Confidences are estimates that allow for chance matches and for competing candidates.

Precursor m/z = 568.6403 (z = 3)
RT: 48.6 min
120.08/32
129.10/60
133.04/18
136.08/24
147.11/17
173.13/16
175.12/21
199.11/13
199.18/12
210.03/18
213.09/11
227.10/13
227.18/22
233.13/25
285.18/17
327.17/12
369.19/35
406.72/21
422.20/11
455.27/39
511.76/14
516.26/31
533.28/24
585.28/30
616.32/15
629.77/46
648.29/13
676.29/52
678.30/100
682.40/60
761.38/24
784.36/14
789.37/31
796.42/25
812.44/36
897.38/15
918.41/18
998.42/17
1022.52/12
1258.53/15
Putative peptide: RQAVINPENTFSSIK (0.90)
Modifications: none | Intensity explained: 25% | Cleavages seen: 4 of 14 | Source protein: Chaperone protein DnaK (dnaK, D1J774) | Position in protein: 60-74 | Stretches of unproven order: R1-V4, I5-N6, P7-E8, N9-I14
Ions assigned:
120.08/32 "imm(F)"
129.10/60 "y1-H2O"
133.04/18 "unknown"
136.08/24 "unknown"
147.11/17 "y1"
173.13/16 "unknown"
175.12/21 "unknown"
199.11/13 "unknown"
199.18/12 "unknown"
210.03/18 "unknown"
213.09/11 "unknown"
227.10/13 "unknown"
227.18/22 "unknown"
233.13/25 "unknown"
285.18/17 "unknown"
327.17/12 "unknown"
369.19/35 "unknown"
406.72/21 "unknown"
422.20/11 "unknown"
455.27/39 "b4"
511.76/14 "y9^2+"
516.26/31 "unknown"
533.28/24 "unknown"
585.28/30 "unknown"
616.32/15 "y11-H2O^2+"
629.77/46 "unknown"
648.29/13 "unknown"
676.29/52 "unknown"
678.30/100 "unknown"
682.40/60 "b6"
761.38/24 "unknown"
784.36/14 "unknown"
789.37/31 "unknown"
796.42/25 "y7"
812.44/36 "unknown"
897.38/15 "unknown"
918.41/18 "unknown"
998.42/17 "unknown"
1022.52/12 "unknown"
1258.53/15 "unknown"

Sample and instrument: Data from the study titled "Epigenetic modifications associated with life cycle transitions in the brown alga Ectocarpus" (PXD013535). The origin of the sample is Ectocarpus siliculosus. Sample details: strain: Ec32; material: histones from isolated nuclei; extract: acid-extracted histones, SDS-PAGE gel band, protease digest. Peptides were generated by digestion with trypsin. Data were collected with HCD fragmentation on Q Exactive HF-X.